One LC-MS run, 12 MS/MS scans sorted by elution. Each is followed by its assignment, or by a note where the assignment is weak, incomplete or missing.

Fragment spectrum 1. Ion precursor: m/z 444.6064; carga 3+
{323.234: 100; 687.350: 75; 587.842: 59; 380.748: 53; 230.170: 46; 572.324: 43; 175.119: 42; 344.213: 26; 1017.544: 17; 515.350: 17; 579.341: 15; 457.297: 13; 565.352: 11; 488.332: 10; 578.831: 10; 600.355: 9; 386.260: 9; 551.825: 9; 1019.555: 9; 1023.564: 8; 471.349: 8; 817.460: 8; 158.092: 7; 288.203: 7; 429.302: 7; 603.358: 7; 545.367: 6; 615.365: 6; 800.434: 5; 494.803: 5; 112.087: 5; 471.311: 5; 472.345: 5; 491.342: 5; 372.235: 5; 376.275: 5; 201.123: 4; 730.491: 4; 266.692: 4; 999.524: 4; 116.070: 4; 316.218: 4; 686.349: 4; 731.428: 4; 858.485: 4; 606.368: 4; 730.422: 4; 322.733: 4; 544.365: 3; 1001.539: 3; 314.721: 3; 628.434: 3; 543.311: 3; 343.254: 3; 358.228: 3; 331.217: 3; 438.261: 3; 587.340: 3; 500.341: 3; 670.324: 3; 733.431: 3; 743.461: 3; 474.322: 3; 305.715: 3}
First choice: (+229.16)-NLN(+0.98)DLRK(+229.16)
Est. probability: 99%
Formula: C52[13C]8H104N14[15N]2O17
Error: -0.1 ppm
Protein's organism: Felis catus
Observed mass: 1330.797 Da
Peak identities: 112.087 is R-NH3 immonium; 230.170 is cleaved tag; 266.692 is y2^2; 314.721 is y3-NH3^2; 316.218 is a1; 323.234 is y3^2; 344.213 is b1; 372.235 is y4-NH3^2; 376.275 is y1; 380.748 is y4^2; 429.302 is a2; 438.261 is y5^2; 457.297 is b2; 494.803 is y6^2; 515.350 is y2-NH3; 572.324 is b3; 628.434 is y3-NH3; 670.324 is b4-NH3; 687.350 is b4; 743.461 is y4-NH3; 800.434 is b5; 858.485 is y5-NH3

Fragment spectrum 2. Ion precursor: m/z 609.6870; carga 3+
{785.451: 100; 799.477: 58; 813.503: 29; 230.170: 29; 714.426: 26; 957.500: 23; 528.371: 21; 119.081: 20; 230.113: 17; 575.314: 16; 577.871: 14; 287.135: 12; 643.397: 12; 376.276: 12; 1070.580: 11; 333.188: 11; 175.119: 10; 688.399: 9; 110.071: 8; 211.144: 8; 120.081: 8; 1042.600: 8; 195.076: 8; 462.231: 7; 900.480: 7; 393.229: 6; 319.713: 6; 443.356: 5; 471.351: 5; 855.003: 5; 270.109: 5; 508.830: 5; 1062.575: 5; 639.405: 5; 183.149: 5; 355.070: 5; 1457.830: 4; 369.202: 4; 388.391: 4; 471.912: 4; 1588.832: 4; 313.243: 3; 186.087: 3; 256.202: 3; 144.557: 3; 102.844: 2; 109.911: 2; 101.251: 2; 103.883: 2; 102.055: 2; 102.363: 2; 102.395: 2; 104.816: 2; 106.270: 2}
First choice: TQGIK(+229.16)IGDPLLEGTR
Est. probability: 99%
Formula: C77[13C]4H140N21[15N]O25
Error: -4.0 ppm
Protein's organism: Felis catus
Observed mass: 1826.039 Da
Peak identities: 102.055 is E immonium; 175.119 is y1; 183.149 is PL-CO internal; 186.087 is QG internal; 211.144 is PL internal; 230.113 is b2; 230.170 is cleaved tag; 270.109 is b3-NH3; 287.135 is b3; 333.188 is y3; 393.229 is y7^2; 443.356 is IK(+229.16)-CO internal; 462.231 is y4; 471.351 is IK(+229.16) internal; 528.371 is GIK(+229.16) internal; 575.314 is y5; 643.397 is K(+229.16)IGD internal; 688.399 is y6; 714.426 is y11^2; 785.451 is y7; 799.477 is y13^2; 900.480 is y8; 957.500 is y9; 1042.600 is b8; 1070.580 is y10

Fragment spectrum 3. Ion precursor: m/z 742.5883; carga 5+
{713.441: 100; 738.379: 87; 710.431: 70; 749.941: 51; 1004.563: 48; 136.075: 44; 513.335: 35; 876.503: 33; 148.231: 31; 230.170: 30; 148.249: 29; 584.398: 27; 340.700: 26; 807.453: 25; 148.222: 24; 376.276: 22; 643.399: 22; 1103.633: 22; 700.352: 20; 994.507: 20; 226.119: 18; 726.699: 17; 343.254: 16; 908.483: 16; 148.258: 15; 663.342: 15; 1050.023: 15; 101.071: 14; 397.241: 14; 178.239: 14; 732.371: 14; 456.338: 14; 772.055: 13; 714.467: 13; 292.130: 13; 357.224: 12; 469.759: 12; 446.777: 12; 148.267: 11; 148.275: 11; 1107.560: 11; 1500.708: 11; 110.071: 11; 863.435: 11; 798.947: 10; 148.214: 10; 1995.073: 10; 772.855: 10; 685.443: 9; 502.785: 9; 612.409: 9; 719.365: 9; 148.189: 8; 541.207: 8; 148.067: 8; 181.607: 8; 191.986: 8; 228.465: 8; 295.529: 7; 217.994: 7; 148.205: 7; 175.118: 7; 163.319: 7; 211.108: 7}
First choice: (+229.16)-ILQEYQVQYTPQGDSDN(+0.98)GK(+229.16)ENQTVHK(+229.16) with an M+1 precursor
Est. probability: 85%
Formula: C153[13C]12H258N39[15N]3O54
Protein's organism: Felis catus
Observed mass: 3707.905 Da (M+1 peak)
Peak identities: 101.071 is Q immonium; 110.071 is H immonium; 136.075 is Y immonium; 226.119 is PQ internal; 230.170 is cleaved tag; 292.130 is YQ internal; 343.254 is b1; 376.276 is y1; 456.338 is b2; 513.335 is y2; 584.398 is b3; 612.409 is y3; 663.342 is y14^3; 685.443 is a4; 713.441 is b4; 738.379 is y16^3; 749.941 is y9^2; 772.055 is y17^3; 798.947 is y10-NH3^2; 807.453 is y10^2; 876.503 is b5; 908.483 is y12^2; 994.507 is y14^2; 1004.563 is b6; 1050.023 is y15-NH3^2; 1103.633 is b7

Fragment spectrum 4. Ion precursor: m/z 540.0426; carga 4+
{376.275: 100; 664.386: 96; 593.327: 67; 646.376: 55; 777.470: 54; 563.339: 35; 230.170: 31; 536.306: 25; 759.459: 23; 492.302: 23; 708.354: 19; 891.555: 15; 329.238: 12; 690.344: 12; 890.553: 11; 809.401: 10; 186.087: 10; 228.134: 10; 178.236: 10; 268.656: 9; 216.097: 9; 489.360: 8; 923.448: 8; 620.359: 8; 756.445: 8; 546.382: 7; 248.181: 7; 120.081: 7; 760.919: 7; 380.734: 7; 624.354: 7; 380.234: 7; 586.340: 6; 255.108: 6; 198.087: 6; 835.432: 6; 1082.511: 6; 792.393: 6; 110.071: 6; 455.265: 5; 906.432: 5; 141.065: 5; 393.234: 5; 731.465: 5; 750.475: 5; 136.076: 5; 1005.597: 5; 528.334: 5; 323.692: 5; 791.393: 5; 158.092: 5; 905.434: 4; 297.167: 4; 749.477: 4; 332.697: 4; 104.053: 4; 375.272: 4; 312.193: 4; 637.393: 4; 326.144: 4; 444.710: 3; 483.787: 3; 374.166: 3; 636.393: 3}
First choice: (+229.16)-VYATILNAGTNTDGC(+57.02)K(+229.16) with an M+1 precursor
Est. probability: 98%
Formula: C87[13C]8H156N22[15N]2O30S
Protein's organism: Felis catus
Observed mass: 2156.141 Da (M+1 peak)
Peak identities: 136.076 is Y immonium; 158.092 is NA-CO internal; 186.087 is NA internal; 198.087 is TN-H2O internal; 216.097 is TN internal; 228.134 is LN internal; 230.170 is cleaved tag; 268.656 is y2^2; 297.167 is y3^2; 329.238 is b1; 374.166 is GTNT internal; 376.275 is y1; 492.302 is b2; 536.306 is y2; 563.339 is b3; 593.327 is y3; 636.393 is a4; 637.393 is a4 isotope; 646.376 is b4-H2O; 664.386 is b4; 690.344 is y11^2; 708.354 is y4; 749.477 is a5; 750.475 is a5 isotope; 759.459 is b5-H2O; 777.470 is b5; 791.393 is y5-H2O; 792.393 is y5-H2O isotope; 809.401 is y5; 890.553 is b6; 891.555 is b6 isotope; 905.434 is y6-H2O; 906.432 is y6-H2O isotope; 923.448 is y6

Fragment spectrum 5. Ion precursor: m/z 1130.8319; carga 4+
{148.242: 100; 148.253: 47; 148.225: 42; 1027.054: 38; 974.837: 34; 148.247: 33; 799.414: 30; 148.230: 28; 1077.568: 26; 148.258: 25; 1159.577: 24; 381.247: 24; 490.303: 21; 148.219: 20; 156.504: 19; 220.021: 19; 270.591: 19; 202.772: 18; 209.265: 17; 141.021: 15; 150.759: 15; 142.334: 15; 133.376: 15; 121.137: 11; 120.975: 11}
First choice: (+229.16)-TYQK(+229.16)PIIQSEYGADTIAGFHQDPPLMFSEEYQK(+229.16) with an M+1 precursor
Est. probability: 60%
Observed mass: 4519.298 Da (M+1 peak)
Peak identities: 490.303 is b4^2; 799.414 is y11^2; 974.837 is b22^3; 1027.054 is b14^2; 1077.568 is b15^2; 1159.577 is y7

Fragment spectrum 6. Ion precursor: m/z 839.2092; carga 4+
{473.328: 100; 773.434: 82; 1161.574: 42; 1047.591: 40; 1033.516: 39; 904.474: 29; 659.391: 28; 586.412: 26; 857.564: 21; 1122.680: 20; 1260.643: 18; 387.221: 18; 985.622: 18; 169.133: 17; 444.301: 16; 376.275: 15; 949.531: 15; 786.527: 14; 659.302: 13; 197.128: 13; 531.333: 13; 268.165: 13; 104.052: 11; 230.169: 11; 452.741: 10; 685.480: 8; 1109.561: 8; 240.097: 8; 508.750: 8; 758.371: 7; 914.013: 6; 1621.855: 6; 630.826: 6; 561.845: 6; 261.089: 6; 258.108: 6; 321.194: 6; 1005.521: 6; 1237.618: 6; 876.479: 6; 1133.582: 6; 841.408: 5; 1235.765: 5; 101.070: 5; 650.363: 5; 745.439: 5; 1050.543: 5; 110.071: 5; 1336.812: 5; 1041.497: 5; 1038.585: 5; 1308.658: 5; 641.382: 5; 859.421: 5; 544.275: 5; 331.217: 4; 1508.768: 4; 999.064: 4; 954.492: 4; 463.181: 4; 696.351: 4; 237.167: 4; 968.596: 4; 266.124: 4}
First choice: (+229.16)-TLSQNMEQVPVAFEDVTLHQATVLPK(+229.16)
Est. probability: 75%
Observed mass: 3352.808 Da
Peak identities: 101.070 is Q immonium; 104.052 is M immonium; 110.071 is H immonium; 169.133 is VP-CO internal; 197.128 is VP internal; 230.169 is cleaved tag; 237.167 is y2^2; 240.097 is EQ-H2O internal; 258.108 is EQ internal; 261.089 is ME internal; 266.124 is HQ internal; 268.165 is PVA internal; 331.217 is b1; 376.275 is y1; 444.301 is b2; 463.181 is AFED internal; 473.328 is y2; 531.333 is b3; 544.275 is PVAFE internal; 561.845 is y8^2; 586.412 is y3; 641.382 is b4-H2O; 659.302 is PVAFED internal; 659.391 is b4; 685.480 is y4; 745.439 is a5; 773.434 is b5; 786.527 is y5; 857.564 is y6; 876.479 is a6; 904.474 is b6; 914.013 is y14^2; 949.531 is y15^2; 968.596 is y7-NH3; 985.622 is y7; 999.064 is y16^2; 1005.521 is a7; 1033.516 is b7; 1038.585 is y17-H2O^2; 1047.591 is y17^2; 1122.680 is y8; 1133.582 is a8; 1161.574 is b8; 1235.765 is y9; 1260.643 is b9; 1336.812 is y10

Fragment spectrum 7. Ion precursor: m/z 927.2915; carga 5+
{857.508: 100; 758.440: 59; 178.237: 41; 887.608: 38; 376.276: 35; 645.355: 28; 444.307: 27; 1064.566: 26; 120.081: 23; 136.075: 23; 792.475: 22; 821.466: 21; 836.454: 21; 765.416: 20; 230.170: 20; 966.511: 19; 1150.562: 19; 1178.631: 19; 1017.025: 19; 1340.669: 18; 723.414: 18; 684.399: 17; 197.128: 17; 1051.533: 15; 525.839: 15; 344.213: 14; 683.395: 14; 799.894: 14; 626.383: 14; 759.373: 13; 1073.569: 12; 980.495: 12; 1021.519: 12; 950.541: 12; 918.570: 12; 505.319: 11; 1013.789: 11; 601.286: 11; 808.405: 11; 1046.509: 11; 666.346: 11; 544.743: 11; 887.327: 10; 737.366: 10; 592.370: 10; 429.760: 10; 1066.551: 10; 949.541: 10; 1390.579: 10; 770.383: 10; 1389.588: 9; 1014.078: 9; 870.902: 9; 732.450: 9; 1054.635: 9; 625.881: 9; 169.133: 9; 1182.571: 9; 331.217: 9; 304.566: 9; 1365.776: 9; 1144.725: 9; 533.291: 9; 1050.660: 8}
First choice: (+229.16)-NPFGLVPVLEN(+0.98)SQGQLIYESAITC(+57.02)EYLDEAYPGK(+229.16)K(+229.16) with an M+1 precursor
Est. probability: 45%
Not ruled out: (+229.16)-NPFGLVPVLENSQGQLIYESAITC(+57.02)EYLDEAYPGK(+229.16)K(+229.16) with an M+2 precursor (confidence 25%); (+229.16)-NPFGLVPVLENSQ(+0.98)GQLIYESAITC(+57.02)EYLDEAYPGK(+229.16)K(+229.16) with an M+1 precursor (confidence 10%); (+229.16)-NPFGLVPVLENSQGQ(+0.98)LIYESAITC(+57.02)EYLDEAYPGK(+229.16)K(+229.16) with an M+1 precursor (confidence 10%)
Protein's organism: Felis catus
Observed mass: 4631.421 Da (M+1 peak)
Peak identities (first sequence): 120.081 is F immonium; 136.075 is Y immonium; 169.133 is VP-CO internal; 197.128 is VP internal; 230.170 is cleaved tag; 344.213 is b1; 376.276 is y1; 444.307 is y4^2; 525.839 is y5^2; 625.881 is y7^2; 626.383 is y7^2 isotope; 645.355 is b4; 683.395 is y8^2; 758.440 is b5; 821.466 is y10^2; 857.508 is b6; 887.608 is y4; 1365.776 is y8

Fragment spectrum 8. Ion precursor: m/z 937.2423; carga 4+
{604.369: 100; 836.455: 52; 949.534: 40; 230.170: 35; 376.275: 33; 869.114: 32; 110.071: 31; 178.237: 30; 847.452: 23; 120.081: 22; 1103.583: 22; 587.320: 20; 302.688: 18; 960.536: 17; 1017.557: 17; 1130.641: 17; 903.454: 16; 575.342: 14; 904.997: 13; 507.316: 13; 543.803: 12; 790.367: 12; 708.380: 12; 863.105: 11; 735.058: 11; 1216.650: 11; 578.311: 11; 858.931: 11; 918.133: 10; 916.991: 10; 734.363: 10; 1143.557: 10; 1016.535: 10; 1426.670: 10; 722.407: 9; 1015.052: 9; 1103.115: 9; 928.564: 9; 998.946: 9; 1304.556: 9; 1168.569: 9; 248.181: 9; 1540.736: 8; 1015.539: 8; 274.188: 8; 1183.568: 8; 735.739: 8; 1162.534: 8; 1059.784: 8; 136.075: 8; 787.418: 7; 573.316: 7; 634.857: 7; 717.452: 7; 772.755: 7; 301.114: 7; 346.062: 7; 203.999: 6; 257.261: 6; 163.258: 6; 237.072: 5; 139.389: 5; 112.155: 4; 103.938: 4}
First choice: (+229.16)-TMLFNIHSLEWDK(+229.16)ELC(+57.02)EFFEIPMK(+229.16) with an M+1 precursor
Est. probability: 99%
Formula: C165[13C]12H269N34[15N]3O45S3
Observed mass: 3744.940 Da (M+1 peak)
Peak identities: 110.071 is H immonium; 120.081 is F immonium; 230.170 is cleaved tag; 302.688 is y3^2; 376.275 is y1; 507.316 is y2; 543.803 is b7^2; 575.342 is b3; 578.311 is b8-H2O^2; 587.320 is b8^2; 604.369 is y3; 634.857 is b9-H2O^2; 708.380 is b10^2; 717.452 is y4; 722.407 is b4; 735.058 is b14^3; 772.755 is b15^3; 836.455 is b5; 858.931 is b12^2; 869.114 is b17^3; 918.133 is b18^3; 949.534 is b6; 1015.052 is y12^2

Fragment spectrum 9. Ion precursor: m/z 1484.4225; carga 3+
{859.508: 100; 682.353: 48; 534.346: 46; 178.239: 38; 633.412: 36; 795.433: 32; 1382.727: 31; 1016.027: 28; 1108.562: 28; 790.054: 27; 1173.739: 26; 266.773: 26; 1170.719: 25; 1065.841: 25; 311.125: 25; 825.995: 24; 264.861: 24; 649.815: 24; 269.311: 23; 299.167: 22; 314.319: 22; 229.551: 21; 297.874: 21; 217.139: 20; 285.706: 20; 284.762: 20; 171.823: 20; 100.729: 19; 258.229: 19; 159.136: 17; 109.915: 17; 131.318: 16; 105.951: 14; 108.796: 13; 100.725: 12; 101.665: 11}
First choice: (+229.16)-HEWITTEN(+0.98)GIGTVGISNFAQEALGDVVYC(+57.02)SLPEVGTK(+229.16)
Est. probability: 55%
Observed mass: 4450.246 Da
Peak identities: 534.346 is y3; 633.412 is y4; 649.815 is b9^2; 682.353 is b3; 795.433 is b4; 859.508 is y6; 1108.562 is b7-H2O; 1382.727 is y10

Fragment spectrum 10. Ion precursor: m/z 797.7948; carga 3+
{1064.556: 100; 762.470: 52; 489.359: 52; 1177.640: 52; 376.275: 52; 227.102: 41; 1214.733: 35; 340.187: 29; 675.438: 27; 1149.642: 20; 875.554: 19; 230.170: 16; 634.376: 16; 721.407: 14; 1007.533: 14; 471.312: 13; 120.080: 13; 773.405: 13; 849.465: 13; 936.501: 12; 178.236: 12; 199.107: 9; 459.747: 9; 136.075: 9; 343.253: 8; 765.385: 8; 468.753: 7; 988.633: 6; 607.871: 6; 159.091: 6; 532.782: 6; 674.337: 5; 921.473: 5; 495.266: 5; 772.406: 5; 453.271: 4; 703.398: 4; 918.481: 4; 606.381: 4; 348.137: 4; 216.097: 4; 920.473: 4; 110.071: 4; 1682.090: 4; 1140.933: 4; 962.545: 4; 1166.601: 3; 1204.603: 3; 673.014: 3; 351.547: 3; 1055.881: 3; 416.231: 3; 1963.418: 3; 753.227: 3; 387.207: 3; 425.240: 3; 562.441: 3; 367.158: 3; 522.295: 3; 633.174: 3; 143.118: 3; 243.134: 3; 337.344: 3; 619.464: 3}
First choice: (+229.16)-LQYSQSAGIPELLSWLK(+229.16)
Est. probability: 99%
Formula: C106[13C]8H181N23[15N]2O30
Error: +0.4 ppm
Protein's organism: Felis catus
Observed mass: 2390.363 Da
Peptide ends: one end was not made by the enzyme
Peak identities: 136.075 is Y immonium; 159.091 is W immonium; 199.107 is PE-CO internal; 216.097 is SQ internal; 227.102 is PE internal; 230.170 is cleaved tag; 243.134 is EL internal; 340.187 is IPE internal; 343.253 is b1; 376.275 is y1; 453.271 is IPEL internal; 471.312 is b2; 489.359 is y2; 606.381 is a3; 607.871 is y8^2; 634.376 is b3; 675.438 is y3; 703.398 is b4-H2O; 721.407 is b4; 762.470 is y4; 849.465 is b5; 875.554 is y5; 918.481 is b6-H2O; 936.501 is b6; 988.633 is y6; 1007.533 is b7; 1064.556 is b8; 1149.642 is a9; 1177.640 is b9; 1214.733 is y8

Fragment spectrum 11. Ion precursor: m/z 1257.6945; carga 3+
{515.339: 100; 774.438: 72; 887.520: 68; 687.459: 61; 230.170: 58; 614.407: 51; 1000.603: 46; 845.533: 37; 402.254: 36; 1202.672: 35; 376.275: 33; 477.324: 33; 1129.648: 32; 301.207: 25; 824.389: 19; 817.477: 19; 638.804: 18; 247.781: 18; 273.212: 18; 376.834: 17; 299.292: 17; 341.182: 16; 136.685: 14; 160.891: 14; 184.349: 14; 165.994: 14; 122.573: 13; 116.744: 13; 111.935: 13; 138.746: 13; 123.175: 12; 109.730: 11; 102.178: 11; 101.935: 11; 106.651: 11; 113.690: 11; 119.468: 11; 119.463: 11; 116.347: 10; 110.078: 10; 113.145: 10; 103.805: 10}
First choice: (+229.16)-ATLVC(+57.02)LISDFYPSGLTVAWK(+229.16)EDGTPITK(+229.16) with an M+1 precursor
Est. probability: 90%
Formula: C165[13C]12H280N35[15N]3O49S
Observed mass: 3770.062 Da (M+1 peak)
Peak identities: 230.170 is cleaved tag; 273.212 is a1; 301.207 is b1; 376.275 is y1; 402.254 is b2; 477.324 is y2; 515.339 is b3; 614.407 is b4; 687.459 is y4; 774.438 is b5; 845.533 is y6; 887.520 is b6; 1000.603 is b7; 1129.648 is y17^2; 1202.672 is b9

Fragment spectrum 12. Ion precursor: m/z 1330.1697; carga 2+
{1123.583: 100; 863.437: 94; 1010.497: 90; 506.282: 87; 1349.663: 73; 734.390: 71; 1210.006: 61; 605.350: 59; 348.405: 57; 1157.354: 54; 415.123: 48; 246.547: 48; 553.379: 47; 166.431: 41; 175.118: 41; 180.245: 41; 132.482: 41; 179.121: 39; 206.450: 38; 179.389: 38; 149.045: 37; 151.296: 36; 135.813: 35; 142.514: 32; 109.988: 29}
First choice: (+229.16)-EFVEEFIWPAIQSSALYEDR with an M+1 precursor
Est. probability: 90%
Formula: C121[13C]4H181N26[15N]O37
Protein's organism: Felis catus
Observed mass: 2658.325 Da (M+1 peak)
Peak identities: 175.118 is y1; 506.282 is b2; 605.350 is b3; 734.390 is b4; 863.437 is b5; 1010.497 is b6; 1123.583 is b7; 1349.663 is y12

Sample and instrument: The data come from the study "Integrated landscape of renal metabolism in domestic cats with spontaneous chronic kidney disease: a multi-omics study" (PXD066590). The analysed material came from Felis catus. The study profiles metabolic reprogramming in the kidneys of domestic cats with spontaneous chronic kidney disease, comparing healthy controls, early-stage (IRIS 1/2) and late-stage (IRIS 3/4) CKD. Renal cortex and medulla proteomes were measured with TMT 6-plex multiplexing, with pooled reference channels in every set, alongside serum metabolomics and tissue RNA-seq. The sample: material: kidney medulla. Digestion was done with trypsin. The mass spectrometer was Orbitrap Fusion Lumos.